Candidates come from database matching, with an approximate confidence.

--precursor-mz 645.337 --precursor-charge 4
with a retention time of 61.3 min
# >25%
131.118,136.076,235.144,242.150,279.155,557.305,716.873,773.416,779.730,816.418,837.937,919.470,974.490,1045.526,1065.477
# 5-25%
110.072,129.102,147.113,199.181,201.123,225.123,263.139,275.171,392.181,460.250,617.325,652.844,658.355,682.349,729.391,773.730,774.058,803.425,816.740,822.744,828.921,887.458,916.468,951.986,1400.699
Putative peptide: IQLQDAGRLAVCHQASASATPTSRP, 90%
Modified residues: none; Theoretical neutral mass: 2577.3082 Da; Backbone bonds with an ion: 9 of 24; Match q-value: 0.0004; Organism: Mus musculus; Precursor neutral mass: 2577.319 Da; Residues the ladder does not order: I1-Q2, L3-Q14, T22-P25
Peak assignments:
ion	m/z
y4+	460.25
y5+	557.31
y5++	279.16
y6+	658.36
y7+	729.39
y8+	816.42
y9+	887.46
y10+	974.49
y11+	1045.53
y23+++	779.73
b2+	242.15
b2-NH3+	225.12
b18-H2O++	916.47
b19-H2O++	951.99
Imm-H	110.07

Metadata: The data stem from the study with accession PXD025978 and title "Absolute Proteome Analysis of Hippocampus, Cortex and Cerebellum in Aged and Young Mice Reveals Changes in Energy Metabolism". The sample under study is from Mus musculus. Recorded for this sample: strain: C57BL/10J; extract: SDS lysate, MED FASP LysC and trypsin digest. Cleavage enzyme: trypsin. Acquired on Q Exactive HF with HCD.